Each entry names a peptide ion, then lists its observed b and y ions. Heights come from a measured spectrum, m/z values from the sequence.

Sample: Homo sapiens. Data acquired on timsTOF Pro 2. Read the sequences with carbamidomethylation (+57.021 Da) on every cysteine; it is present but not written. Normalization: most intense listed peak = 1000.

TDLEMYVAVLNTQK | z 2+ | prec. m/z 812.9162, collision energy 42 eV
330.166, 583 b3+ / 459.209, 783 b4+
490.262, 167 y4+ / 590.249, 383 b5+
603.346, 967 y5+ / 753.312, 1000 b6+
773.452, 350 y7+ / 852.381, 933 b7+
872.520, 783 y8+ / 1035.583, 483 y9+
1166.624, 167 y10+

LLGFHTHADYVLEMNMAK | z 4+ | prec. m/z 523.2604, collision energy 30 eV
227.175, 539 b2+ / 349.190, 274 y3+
439.238, 559 b8++ / 463.233, 1000 y4+
496.751, 510 b9++ / 578.283, 343 b10++
594.274, 108 y5+ / 669.372, 284 b6+
684.359, 471 b12++ / 723.316, 255 y6+
836.400, 294 y7+ / 992.495, 422 b9+

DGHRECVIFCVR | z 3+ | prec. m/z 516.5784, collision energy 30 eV
274.187, 186 y2+ / 298.133, 161 b5++
347.689, 298 y5++ / 378.148, 559 b6++
427.682, 373 b7++ / 434.218, 404 y3+
466.216, 168 b4+ / 477.238, 62 y7++
484.224, 255 b8++ / 581.286, 1000 y4+
595.258, 317 b5+ / 619.810, 541 y9++
688.340, 143 y10++ / 694.370, 255 y5+
716.850, 199 y11++ / 755.289, 137 b6+
854.357, 68 b7+ / 953.470, 62 y7+
1082.512, 149 y8+

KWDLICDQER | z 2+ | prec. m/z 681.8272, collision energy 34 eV
430.208, 167 b3+ / 432.220, 563 y3+
543.293, 540 b4+ / 547.247, 190 y4+
656.377, 79 b5+ / 707.278, 540 y5+
820.362, 1000 y6+ / 931.434, 182 b7+
933.446, 992 y7+ / 1048.473, 460 y8+
1059.493, 79 b8+ / 1188.535, 381 b9+
1234.552, 786 y9+

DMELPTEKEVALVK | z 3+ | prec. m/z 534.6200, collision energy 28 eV
430.302, 449 y4+ / 557.329, 286 y10++
613.871, 1000 y11++ / 658.413, 469 y6+
678.393, 469 y12++ / 915.551, 490 y8+
1016.599, 224 y9+ / 1113.651, 490 y10+

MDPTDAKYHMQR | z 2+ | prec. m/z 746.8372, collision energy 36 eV
434.218, 333 y3+ / 571.277, 1000 y4+
862.435, 333 y6+ / 933.472, 367 y7+
1048.499, 867 y8+ / 1149.547, 967 y9+

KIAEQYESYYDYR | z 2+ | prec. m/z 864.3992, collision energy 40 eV
338.182, 418 y2+ / 570.325, 418 b5+
995.411, 709 y7+ / 1158.474, 418 y8+
1275.589, 382 b10+ / 1286.532, 1000 y9+
1415.575, 782 y10+ / 1486.612, 182 y11+

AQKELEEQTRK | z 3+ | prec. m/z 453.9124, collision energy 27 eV
303.214, 338 y2+ / 395.706, 416 y6++
404.262, 338 y3+ / 452.248, 825 y7++
457.241, 766 b4+ / 516.770, 1000 y8++
532.320, 773 y4+ / 570.325, 156 b5+
580.817, 513 y9++ / 607.312, 480 b10++
644.846, 390 y10++ / 661.363, 383 y5+
699.367, 357 b6+ / 790.405, 468 y6+
903.489, 604 y7+ / 1032.532, 305 y8+

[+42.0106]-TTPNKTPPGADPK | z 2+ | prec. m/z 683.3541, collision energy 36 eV
244.166, 343 y2+ / 584.304, 699 y6+
681.357, 644 y7+ / 685.352, 1000 b6+
782.404, 164 y8+ / 879.457, 589 b8+
936.479, 151 b9+ / 1007.516, 466 b10+
1122.543, 493 b11+

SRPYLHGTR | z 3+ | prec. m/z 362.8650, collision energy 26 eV
333.188, 644 y3+ / 406.214, 630 b7++
504.257, 164 b4+ / 583.331, 1000 y5+
746.394, 932 y6+

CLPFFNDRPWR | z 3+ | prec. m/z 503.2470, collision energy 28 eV
274.122, 573 b2+ / 307.680, 293 y4++
458.251, 293 y3+ / 495.749, 732 y7++
569.283, 829 y8++ / 614.352, 634 y4+
617.809, 500 y9++ / 674.352, 1000 y10++

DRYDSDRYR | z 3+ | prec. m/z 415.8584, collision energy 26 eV
247.645, 168 y3++ / 319.132, 357 b5++
338.182, 341 y2+ / 348.675, 1000 y5++
406.188, 162 y6++ / 435.199, 178 b3+
487.720, 627 y7++ / 536.228, 432 b8++
550.226, 292 b4+ / 637.258, 157 b5+
811.369, 406 y6+